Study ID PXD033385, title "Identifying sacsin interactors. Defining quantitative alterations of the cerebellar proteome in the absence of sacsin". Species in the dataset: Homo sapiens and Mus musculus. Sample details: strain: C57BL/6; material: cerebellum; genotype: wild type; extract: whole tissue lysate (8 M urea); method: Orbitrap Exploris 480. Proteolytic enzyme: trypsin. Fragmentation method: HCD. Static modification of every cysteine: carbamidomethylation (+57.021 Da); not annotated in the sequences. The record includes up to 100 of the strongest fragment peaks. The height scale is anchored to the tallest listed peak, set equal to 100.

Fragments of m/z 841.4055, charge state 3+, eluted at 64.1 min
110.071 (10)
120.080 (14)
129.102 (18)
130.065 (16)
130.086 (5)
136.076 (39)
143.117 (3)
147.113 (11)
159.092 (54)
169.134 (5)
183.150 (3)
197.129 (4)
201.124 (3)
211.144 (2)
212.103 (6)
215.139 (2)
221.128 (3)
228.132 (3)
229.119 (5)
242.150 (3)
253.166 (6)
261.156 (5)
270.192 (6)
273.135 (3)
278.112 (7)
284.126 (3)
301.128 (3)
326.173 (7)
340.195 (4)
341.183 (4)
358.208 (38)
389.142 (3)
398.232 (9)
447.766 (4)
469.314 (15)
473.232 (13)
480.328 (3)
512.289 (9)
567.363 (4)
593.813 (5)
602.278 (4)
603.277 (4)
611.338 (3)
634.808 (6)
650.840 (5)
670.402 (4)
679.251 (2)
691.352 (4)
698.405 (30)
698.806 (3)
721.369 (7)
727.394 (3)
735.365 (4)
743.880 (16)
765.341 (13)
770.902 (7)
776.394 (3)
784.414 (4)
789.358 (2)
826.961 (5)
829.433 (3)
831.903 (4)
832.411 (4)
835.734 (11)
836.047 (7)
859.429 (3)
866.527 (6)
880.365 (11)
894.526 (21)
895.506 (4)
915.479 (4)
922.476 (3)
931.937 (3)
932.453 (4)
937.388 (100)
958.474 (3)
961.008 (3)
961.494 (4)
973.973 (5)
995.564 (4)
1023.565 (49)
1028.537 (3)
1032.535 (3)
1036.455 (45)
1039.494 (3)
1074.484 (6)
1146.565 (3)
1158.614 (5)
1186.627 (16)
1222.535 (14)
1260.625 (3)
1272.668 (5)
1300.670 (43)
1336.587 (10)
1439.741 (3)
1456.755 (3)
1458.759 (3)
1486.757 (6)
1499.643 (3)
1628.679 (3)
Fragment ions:
147.113,y1
261.156,y2
358.208,y3
473.232,y4
602.278,y5
765.341,y6
880.365,y7
937.388,y8
1036.455,y9
1222.535,y10
1336.587,y11
1499.643,y12
1628.679,y13
270.192,b2
480.328,b4
567.363,b5
698.405,b6
398.232,b7++
894.526,b8
447.766,b8++
1023.565,b9
512.289,b9++
1186.627,b10
593.813,b10++
1300.670,b11
650.840,b11++
1486.757,b12
743.880,b12++
129.102,y1-H2O
130.086,y1-NH3
340.195,y3-H2O
341.183,y3-NH3
253.166,b2-NH3
735.365,b12-NH3++
784.414,b13-H2O++
1074.484,b18-NH3++
670.402,a6
866.527,a8
995.564,a9
1272.668,a11
1458.759,a12
835.734,p-NH3+++
169.134,PV-CO internal
183.150,PI-CO internal
197.129,PV internal
201.124,IS internal
211.144,PI internal
212.103,PN internal
229.119,VE internal
273.135,NW-CO internal
278.112,YN internal
301.128,NW internal
326.173,PVE internal
603.277,PVEYN internal
789.358,PVEYNW internal
136.076,Imm-Y
159.092,Imm-W
Sequences that fit:
- LRPISMPVEYNWVGDYEDPNK	0.99
Modified residues: none
Chemical formula: C114H168N28O35S
Mass error: -0.0 ppm
Bond coverage: 18 of 20
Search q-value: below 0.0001
Neutral mass: 2521.195 Da
Residues the ladder does not order: L1-R2, P3-I4